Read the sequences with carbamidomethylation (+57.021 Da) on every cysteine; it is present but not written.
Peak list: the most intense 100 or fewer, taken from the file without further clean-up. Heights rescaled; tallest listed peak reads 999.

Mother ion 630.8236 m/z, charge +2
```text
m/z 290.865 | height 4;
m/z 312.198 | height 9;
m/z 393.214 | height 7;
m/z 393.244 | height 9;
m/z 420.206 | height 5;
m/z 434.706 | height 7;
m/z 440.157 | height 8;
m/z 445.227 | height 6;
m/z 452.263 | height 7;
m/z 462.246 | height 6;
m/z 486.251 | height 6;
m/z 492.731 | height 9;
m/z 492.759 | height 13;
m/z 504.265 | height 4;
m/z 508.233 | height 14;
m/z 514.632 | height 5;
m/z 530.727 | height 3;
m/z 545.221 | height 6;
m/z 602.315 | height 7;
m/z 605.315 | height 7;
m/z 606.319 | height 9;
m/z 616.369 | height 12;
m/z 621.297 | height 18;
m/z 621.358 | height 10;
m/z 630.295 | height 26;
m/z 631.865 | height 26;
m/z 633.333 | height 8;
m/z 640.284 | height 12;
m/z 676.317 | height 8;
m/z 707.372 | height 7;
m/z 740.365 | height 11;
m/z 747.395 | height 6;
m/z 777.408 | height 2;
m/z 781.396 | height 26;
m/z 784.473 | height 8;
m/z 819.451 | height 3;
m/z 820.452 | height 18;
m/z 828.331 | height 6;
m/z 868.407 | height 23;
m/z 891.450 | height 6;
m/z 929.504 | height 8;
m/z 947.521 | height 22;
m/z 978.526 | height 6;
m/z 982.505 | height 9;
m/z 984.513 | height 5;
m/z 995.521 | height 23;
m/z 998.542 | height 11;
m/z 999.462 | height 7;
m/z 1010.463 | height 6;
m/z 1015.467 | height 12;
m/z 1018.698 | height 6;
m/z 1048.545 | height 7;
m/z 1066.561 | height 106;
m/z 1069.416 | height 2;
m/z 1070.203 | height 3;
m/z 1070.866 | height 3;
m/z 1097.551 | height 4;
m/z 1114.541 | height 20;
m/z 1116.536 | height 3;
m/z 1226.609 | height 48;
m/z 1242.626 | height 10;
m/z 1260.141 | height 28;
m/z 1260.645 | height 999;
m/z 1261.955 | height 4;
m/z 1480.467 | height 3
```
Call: GHAK[+86.0368]CVEFVK (90%)
PTMs: hydroxyisobutyrylation on K4
Monoisotopic mass: 1259.6332 Da
Share of listed intensity explained: 74%
From protein: Histone deacetylase 1 (Hdac1, O09106)
Position in protein: 280-289
Species: Mus musculus
Observed mass: 1259.633 Da
Fragment annotation: 1260.645 = p, 1066.561 = y8, 781.396 = y6, 868.407 = b7, 995.521 = y7, 1114.541 = b9, 508.233 = b8^2+, 1015.467 = b8, 640.284 = b5, 621.358 = y5, 393.244 = y3, 602.315 = y9^2+, 434.706 = b7^2+, 1048.545 = y8-H2O, 462.246 = b4-H2O

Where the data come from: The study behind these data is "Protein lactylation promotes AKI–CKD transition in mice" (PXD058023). Sampled organism(s): Mus musculus. Sample conditions: material: kidney. Digestion protease: trypsin. Recorded on timsTOF Pro. Processing: isotope clusters collapsed and converted to charge 1; other peaks left as measured.